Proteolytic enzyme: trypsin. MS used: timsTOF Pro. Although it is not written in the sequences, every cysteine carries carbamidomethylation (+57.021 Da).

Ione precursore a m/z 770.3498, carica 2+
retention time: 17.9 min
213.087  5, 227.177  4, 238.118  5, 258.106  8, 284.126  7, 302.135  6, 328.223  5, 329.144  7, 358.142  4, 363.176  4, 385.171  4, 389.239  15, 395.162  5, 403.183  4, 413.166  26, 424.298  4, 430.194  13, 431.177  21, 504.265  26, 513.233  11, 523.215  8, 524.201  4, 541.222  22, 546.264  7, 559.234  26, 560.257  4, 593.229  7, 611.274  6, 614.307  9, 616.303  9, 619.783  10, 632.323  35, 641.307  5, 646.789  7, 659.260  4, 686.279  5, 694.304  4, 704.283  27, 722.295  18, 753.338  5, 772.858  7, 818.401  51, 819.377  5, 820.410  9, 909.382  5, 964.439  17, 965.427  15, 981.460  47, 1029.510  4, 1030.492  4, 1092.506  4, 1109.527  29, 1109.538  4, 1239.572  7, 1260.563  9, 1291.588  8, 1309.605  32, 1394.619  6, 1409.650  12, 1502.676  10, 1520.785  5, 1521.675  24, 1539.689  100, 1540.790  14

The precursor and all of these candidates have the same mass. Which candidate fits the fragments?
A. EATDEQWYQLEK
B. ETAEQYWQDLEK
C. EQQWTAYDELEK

Best fit: B

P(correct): 99%
Marked peaks:
389.239	y3
504.265	y4
632.323	y5
818.401	y6
981.460	y7
1109.527	y8
619.783	y9^2
1309.605	y10
302.135	b3
431.177	b4
559.234	b5
722.295	b6
614.307	y5-18
964.439	y7-17
1092.506	y8-17
546.264	y8-18^2
611.274	y9-17^2
1291.588	y10-18
646.789	y10-17^2
213.087	b2-18
284.126	b3-18
413.166	b4-18
541.222	b5-18
704.283	b6-18
403.183	a4
694.304	a6
1539.689	parent
258.106	int. EQ
329.144	int. AEQ
430.194	int. TAEQ